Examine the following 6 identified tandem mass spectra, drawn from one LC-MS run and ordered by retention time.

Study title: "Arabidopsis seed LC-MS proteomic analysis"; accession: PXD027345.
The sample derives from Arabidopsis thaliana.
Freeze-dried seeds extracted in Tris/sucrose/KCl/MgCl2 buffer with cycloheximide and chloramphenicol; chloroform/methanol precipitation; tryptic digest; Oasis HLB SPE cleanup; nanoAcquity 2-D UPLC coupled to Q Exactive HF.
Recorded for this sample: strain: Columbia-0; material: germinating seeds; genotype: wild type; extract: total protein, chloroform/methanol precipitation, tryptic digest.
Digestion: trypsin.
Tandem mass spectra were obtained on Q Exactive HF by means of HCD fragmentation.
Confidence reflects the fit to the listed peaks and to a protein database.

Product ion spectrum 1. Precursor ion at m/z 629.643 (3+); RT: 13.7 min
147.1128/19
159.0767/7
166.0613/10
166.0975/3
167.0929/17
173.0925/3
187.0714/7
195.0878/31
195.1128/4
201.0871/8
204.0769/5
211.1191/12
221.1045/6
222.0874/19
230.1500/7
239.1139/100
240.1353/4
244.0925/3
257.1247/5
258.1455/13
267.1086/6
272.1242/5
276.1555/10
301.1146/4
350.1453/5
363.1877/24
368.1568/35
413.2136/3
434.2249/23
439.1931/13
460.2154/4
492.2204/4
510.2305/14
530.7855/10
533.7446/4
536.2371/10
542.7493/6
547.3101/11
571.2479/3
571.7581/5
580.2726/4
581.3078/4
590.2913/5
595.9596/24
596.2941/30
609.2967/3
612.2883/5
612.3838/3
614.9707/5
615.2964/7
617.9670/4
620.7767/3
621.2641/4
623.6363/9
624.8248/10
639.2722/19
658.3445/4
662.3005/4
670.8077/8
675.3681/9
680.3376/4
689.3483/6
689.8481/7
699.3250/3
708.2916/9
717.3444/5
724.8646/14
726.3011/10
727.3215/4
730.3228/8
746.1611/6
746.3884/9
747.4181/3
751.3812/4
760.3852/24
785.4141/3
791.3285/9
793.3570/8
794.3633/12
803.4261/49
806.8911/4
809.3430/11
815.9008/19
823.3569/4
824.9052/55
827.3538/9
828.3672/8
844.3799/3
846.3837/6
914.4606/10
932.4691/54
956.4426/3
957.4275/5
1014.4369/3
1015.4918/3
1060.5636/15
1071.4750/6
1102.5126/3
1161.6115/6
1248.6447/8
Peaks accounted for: 147.11 [y1], 159.08 [int(AS)], 173.09 [y3-H2O++], 187.07 [int(EG)], 201.09 [int(EA)], 211.12 [a2], 221.10 [b2-H2O], 230.15 [int(TK)], 239.11 [b2], 257.12 [int(GAQ)], 258.15 [y2-H2O], 267.11 [int(HE)], 272.12 [int(EAA)], 276.16 [y2], 350.15 [b3-H2O], 363.19 [y3], 368.16 [b3], 434.22 [y4], 439.19 [b4], 492.22 [b5-H2O], 510.23 [b5], 530.79 [y10++], 533.74 [b10-H2O++], 542.75 [b10++], 547.31 [y5], 581.31 [y11++], 595.96 [y17+++], 596.29 [y17+++ iso1], 621.26 [b6-H2O], 623.64 [prec-H2O+++], 624.82 [y12++], 639.27 [b6], 658.34 [y6-NH3], 662.30 [b13-NH3++], 670.81 [b13++], 675.37 [y6], 680.34 [y13-H2O++], 689.35 [y13++], 689.85 [y13++ iso1], 708.29 [b7-H2O], 724.86 [y14++], 726.30 [b7], 751.38 [y15-H2O++], 760.39 [y15++], 785.41 [y8-H2O], 803.43 [y8], 809.34 [b8-H2O], 815.90 [y16-H2O++], 824.91 [y16++], 827.35 [b8], 914.46 [y9-H2O], 932.47 [y9], 1060.56 [y10], 1161.61 [y11], 1248.64 [y12]
Top candidate: THEAAESTKEGAQIASEK 99%
Precursor neutral mass: 1885.907 Da

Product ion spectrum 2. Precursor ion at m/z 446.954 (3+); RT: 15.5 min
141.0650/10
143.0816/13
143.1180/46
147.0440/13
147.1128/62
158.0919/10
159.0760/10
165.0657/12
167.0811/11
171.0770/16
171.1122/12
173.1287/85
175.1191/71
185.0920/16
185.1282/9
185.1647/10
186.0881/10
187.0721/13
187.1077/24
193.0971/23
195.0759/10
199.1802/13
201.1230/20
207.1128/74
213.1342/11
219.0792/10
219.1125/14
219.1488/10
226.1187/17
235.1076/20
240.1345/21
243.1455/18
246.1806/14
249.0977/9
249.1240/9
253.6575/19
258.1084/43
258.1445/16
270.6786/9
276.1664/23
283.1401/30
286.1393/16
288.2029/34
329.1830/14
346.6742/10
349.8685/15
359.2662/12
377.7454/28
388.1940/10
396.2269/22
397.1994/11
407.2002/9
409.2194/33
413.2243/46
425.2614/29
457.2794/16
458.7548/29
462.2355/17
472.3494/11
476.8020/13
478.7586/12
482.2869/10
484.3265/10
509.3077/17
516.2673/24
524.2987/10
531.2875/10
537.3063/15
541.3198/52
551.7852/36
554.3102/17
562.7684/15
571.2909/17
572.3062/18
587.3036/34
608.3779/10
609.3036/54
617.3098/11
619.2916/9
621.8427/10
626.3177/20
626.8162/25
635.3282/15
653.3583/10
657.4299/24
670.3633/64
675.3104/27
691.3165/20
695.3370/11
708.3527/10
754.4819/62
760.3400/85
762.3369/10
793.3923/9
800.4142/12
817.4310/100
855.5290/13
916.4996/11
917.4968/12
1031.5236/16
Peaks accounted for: 147.11 [y1], 246.18 [y2], 359.27 [y3], 377.75 [y7++], 472.35 [y4], 482.29 [b9-NH3++], 484.33 [b4], 657.43 [y6], 754.48 [y7], 855.53 [y8]
Top candidate: KLNKTPGQILVK 85%
Precursor neutral mass: 1337.840 Da
Probable co-eluting peptide: YAADVFEKHTR, 3+, precursor 446.23. Ions: 175.12 [y1], 235.11 [b2], 276.17 [y2], 413.22 [y3], 541.32 [y4], 670.36 [y5], 817.43 [y6], 916.50 [y7], 1031.52 [y8]

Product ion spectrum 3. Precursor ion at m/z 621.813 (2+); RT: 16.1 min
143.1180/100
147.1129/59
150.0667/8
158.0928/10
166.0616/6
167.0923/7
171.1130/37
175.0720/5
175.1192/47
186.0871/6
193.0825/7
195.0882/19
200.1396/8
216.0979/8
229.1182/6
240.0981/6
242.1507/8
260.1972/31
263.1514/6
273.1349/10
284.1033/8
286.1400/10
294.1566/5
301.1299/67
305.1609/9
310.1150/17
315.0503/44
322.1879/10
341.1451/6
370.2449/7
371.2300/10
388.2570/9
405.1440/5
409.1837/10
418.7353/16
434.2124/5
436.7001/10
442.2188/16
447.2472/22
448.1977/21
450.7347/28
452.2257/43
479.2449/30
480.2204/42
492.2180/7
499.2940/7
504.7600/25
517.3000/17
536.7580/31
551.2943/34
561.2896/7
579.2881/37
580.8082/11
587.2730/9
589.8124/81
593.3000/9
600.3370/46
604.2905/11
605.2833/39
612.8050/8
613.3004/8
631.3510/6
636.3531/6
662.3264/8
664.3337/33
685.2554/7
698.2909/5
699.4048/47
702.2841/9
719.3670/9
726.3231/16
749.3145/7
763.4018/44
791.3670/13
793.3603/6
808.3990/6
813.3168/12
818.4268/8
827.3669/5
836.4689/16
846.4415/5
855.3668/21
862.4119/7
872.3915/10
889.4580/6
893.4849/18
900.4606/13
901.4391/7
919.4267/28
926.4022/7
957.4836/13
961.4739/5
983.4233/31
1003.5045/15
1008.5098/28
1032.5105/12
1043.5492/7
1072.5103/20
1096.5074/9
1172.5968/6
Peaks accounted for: 143.12 [a2], 147.11 [y1], 171.11 [b2], 260.20 [y2], 286.14 [b3], 294.16 [int(GHV)], 310.12 [int(DGH)], 370.24 [y3-H2O], 371.23 [y3-NH3], 388.26 [y3], 405.14 [int(M[+15.9949]EQ)], 409.18 [int(DGHV)], 418.74 [y7-CH4SO++], 442.22 [y7-NH3++], 447.25 [y8-CH4SO++], 450.73 [y7++], 452.23 [a5], 479.24 [y8++], 480.22 [b5], 492.22 [b9++], 504.76 [y9-CH4SO++], 517.30 [y4], 536.76 [y9++], 551.29 [a6], 579.29 [b6], 589.81 [prec-CH4SO++], 593.30 [y10++], 600.34 [y5-CH4SO], 612.81 [prec-H2O++], 613.30 [prec-NH3++], 662.33 [b7-CH4SO], 664.33 [y5], 699.40 [y6-CH4SO], 726.32 [b7], 763.40 [y6], 791.37 [b8-CH4SO], 827.37 [a8], 836.47 [y7-CH4SO], 855.37 [b8], 893.48 [y8-CH4SO], 900.46 [y7], 919.43 [b9-CH4SO], 957.48 [y8], 983.42 [b9], 1008.51 [y9-CH4SO], 1032.51 [b10-CH4SO], 1072.51 [y9], 1096.51 [b10]
Top candidate: GLDGHVM[+15.9949]EQLK 99%
Precursor neutral mass: 1241.611 Da

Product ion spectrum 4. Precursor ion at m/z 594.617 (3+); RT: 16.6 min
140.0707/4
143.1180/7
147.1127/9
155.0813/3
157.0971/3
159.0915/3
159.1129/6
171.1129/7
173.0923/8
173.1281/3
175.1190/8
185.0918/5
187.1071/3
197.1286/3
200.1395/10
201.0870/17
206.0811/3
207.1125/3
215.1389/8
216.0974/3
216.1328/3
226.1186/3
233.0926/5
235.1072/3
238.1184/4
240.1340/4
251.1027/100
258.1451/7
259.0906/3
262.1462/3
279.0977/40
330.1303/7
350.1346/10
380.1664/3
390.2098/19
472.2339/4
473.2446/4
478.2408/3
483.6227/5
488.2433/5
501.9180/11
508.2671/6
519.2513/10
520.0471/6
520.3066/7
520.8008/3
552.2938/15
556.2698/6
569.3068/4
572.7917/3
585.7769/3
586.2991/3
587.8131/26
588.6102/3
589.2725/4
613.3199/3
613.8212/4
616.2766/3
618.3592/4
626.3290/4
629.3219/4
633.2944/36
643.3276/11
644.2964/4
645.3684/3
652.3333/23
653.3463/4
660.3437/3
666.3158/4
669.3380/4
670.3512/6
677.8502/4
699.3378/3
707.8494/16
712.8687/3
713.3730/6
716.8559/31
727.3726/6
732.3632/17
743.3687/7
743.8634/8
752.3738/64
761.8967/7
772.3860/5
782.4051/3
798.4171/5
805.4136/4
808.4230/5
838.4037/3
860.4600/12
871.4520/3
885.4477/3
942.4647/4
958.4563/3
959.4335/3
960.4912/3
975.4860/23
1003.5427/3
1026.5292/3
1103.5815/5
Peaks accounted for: 173.09 [int(AE-CO)], 175.12 [y1], 200.14 [int(AK)], 201.09 [int(AE)], 207.11 [int(YA-CO)], 216.10 [int(GAS)], 235.11 [int(YA)], 251.10 [a2], 259.09 [int(EE)], 279.10 [b2], 330.13 [int(AEE)], 350.13 [b3], 390.21 [y4], 478.24 [y13+++], 488.24 [y9++], 501.92 [y14+++], 519.25 [y5], 552.29 [y10++], 556.27 [y15+++], 587.81 [y11++], 588.61 [prec-H2O+++], 633.29 [y6], 643.33 [y12-H2O++], 652.33 [y12++], 707.85 [y13-H2O++], 716.86 [y13++], 732.36 [y7], 743.37 [y14-H2O++], 743.86 [y14-NH3++], 752.37 [y14++], 860.46 [y8], 958.46 [y9-NH3], 975.49 [y9], 1103.58 [y10]
Top candidate: DYAEEAKDKVNEGASR 99%
Precursor neutral mass: 1780.829 Da

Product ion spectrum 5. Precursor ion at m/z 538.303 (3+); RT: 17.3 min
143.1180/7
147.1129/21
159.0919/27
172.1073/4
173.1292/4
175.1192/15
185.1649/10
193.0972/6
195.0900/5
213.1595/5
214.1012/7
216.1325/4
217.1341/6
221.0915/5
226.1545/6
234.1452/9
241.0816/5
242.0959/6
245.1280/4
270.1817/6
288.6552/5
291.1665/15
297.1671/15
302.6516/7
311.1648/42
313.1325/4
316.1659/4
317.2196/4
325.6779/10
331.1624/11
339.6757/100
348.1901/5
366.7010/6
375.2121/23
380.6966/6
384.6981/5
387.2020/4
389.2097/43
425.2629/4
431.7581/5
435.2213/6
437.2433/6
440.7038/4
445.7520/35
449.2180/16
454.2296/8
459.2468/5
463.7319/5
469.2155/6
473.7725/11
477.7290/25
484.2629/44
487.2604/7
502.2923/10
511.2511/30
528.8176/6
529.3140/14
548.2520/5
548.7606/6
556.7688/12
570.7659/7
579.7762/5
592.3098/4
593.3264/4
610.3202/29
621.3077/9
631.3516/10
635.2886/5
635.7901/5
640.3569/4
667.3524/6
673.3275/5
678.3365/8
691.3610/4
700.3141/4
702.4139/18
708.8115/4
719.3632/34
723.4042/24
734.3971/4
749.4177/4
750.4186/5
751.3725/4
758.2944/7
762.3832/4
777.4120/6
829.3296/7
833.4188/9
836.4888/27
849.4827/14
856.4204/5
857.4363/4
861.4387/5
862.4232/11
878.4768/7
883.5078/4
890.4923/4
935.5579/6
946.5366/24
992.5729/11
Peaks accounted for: 147.11 [y1], 185.16 [int(VL-CO)], 193.10 [int(GY-CO)], 213.16 [int(VL)], 216.13 [y2-H2O], 221.09 [int(GY)], 234.15 [y2], 270.18 [int(GVL)], 291.17 [y3], 302.65 [b5-NH3++], 311.16 [b5++], 331.16 [b6-NH3++], 339.68 [b6++], 380.70 [b7-NH3++], 389.21 [b7++], 437.24 [b8-NH3++], 445.75 [b8++], 454.23 [y4], 484.26 [b4], 502.29 [b9++], 511.25 [y5], 592.31 [y6-H2O], 610.32 [y6], 723.40 [y7], 749.42 [a7], 777.41 [b7], 836.49 [y8], 890.49 [b8], 935.56 [y9], 992.57 [y10]
Top candidate: RNVNHGVLLVGYGSK 99%
Precursor neutral mass: 1611.887 Da
Probable co-eluting peptide: KPFAAIVGGSK, 2+, precursor 537.82. Ions: 226.15 [b2], 348.19 [y4], 702.41 [y8], 849.48 [y9], 946.54 [y10]

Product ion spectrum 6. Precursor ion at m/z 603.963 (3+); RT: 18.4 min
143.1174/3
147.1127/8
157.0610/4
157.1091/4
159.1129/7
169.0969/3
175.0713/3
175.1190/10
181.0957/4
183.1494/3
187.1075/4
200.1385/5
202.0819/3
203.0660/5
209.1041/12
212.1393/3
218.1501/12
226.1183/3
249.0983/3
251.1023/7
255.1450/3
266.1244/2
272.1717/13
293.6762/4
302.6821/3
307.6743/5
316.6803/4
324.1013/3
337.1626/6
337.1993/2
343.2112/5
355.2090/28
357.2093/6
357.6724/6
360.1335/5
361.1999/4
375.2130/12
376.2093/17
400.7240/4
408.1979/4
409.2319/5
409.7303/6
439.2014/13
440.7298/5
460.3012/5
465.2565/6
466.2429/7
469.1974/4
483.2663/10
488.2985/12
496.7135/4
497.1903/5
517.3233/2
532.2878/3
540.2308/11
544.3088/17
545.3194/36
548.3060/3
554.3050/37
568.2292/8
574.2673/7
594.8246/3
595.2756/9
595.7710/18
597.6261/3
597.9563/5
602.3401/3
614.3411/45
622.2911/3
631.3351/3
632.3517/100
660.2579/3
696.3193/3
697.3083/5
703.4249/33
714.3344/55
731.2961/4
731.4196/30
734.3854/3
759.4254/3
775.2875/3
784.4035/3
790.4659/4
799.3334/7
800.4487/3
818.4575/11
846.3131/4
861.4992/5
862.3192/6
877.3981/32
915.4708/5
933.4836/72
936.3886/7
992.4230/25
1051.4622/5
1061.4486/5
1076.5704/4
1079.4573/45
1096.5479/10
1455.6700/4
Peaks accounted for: 147.11 [y1], 159.11 [int(SV-CO)], 169.10 [int(SV-H2O)], 175.07 [int(SD-CO)], 187.11 [int(SV)], 200.14 [y2-H2O], 203.07 [int(SD)], 209.10 [int(HA)], 218.15 [y2], 266.12 [int(QH)], 307.67 [b6-H2O++], 316.68 [b6++], 324.10 [int(YC[+57.0215])], 337.16 [int(AQH)], 337.20 [y3-H2O], 355.21 [y3], 357.67 [y6++], 360.13 [int(C[+57.0215]AQ)], 375.21 [b3], 400.72 [b8-H2O++], 408.20 [int(AQHA)], 409.73 [b8++], 439.20 [y7++], 460.30 [a4], 465.26 [y4-H2O], 466.24 [y4-NH3], 483.27 [y4], 488.30 [b4], 496.71 [y8++], 497.19 [int(C[+57.0215]AQH)], 517.32 [a5], 540.23 [y9++], 545.32 [b5], 554.31 [y5], 597.96 [prec-H2O+++], 614.34 [b6-H2O], 632.35 [b6], 697.31 [y6-NH3], 703.42 [a7], 714.33 [y6], 731.42 [b7], 800.45 [b8-H2O], 818.46 [b8], 877.40 [y7], 915.47 [b9-H2O], 933.48 [b9], 992.42 [y8], 1061.45 [y9-H2O], 1079.46 [y9], 1096.55 [b10], 1455.67 [b13]
Top candidate: RAFLGSVSDYC[+57.0215]AQHAK 99%
Precursor neutral mass: 1808.867 Da